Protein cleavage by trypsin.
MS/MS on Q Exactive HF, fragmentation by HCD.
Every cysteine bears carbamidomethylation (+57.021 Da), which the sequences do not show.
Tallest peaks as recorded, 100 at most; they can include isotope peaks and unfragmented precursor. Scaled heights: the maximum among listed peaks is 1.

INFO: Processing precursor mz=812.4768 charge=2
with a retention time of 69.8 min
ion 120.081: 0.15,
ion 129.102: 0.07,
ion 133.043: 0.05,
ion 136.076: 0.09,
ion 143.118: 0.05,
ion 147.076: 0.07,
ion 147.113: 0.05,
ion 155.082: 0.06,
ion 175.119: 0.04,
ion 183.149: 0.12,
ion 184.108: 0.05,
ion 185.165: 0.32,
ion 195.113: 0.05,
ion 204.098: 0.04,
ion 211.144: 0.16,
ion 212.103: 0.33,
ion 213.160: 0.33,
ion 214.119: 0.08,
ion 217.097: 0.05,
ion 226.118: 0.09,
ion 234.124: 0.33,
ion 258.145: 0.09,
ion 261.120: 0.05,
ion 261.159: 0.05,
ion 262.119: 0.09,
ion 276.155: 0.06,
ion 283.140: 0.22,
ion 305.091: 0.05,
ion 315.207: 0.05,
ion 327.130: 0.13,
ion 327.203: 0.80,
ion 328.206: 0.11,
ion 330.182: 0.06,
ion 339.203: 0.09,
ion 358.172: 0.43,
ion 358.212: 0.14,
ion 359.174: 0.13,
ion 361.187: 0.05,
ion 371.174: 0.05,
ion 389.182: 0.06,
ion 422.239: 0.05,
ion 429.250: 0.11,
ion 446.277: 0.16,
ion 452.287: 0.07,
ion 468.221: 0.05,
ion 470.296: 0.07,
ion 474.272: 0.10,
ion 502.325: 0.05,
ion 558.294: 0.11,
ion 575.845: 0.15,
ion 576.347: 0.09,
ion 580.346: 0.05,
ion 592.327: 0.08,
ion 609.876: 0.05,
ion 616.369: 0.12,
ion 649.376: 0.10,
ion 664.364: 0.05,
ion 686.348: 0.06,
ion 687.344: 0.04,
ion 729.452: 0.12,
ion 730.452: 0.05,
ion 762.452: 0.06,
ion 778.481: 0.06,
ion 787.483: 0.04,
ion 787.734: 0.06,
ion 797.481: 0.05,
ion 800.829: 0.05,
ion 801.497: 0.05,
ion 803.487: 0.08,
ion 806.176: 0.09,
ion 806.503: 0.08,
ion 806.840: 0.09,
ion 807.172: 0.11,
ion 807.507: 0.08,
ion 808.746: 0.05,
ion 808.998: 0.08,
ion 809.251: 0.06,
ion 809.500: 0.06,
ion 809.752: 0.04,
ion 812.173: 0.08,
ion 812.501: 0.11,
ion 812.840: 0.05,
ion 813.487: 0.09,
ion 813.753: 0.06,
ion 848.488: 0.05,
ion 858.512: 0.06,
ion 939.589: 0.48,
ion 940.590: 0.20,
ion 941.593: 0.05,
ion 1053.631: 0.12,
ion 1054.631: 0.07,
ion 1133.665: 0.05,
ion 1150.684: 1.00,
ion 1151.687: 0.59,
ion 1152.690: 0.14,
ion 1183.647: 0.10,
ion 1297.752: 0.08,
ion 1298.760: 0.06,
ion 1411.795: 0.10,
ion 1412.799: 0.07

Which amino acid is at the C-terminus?
K (lysine).

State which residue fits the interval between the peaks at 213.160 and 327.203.
Gap of 114.043 observed, consistent with residue mass 114.043 for asparagine (N).

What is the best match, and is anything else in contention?
* LVNFPNPILNLLEK, 0.99

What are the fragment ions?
{"120.08": "immonium F", "129.10": "y1-H2O", "147.11": "y1", "183.15": "int. PI-CO", "184.11": "int. PN-CO", "185.17": "a2", "211.14": "int. PI", "212.10": "int. PN", "213.16": "b2", "214.12": "int. VN", "234.12": "int. NF-CO", "258.15": "y2-H2O", "262.12": "int. NF", "276.16": "y2", "327.20": "b3", "328.21": "b3 isotope", "359.17": "int. NFP", "361.19": "int. VNF", "422.24": "int. PNPI", "446.28": "a4", "470.30": "y8++", "474.27": "b4", "502.33": "y4", "575.85": "y10++", "576.35": "y10++ isotope", "616.37": "y5", "649.38": "y11++", "729.45": "y6", "730.45": "y6 isotope", "939.59": "y8", "940.59": "y8 isotope", "941.59": "y8 2nd isotope", "1053.63": "y9", "1054.63": "y9 isotope", "1133.67": "y10-NH3", "1150.68": "y10", "1151.69": "y10 isotope", "1152.69": "y10 2nd isotope", "1297.75": "y11", "1298.76": "y11 isotope", "1411.80": "y12", "1412.80": "y12 isotope"}

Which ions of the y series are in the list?
y1, y2, y4, y5, y6, y8, y9, y10, y11 and y12.

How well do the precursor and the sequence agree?
Error in ppm: -0.3 (calculated m/z 812.4771).

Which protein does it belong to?
Mannosyltransferase B (mtfB, P74013), residues 86 to 99.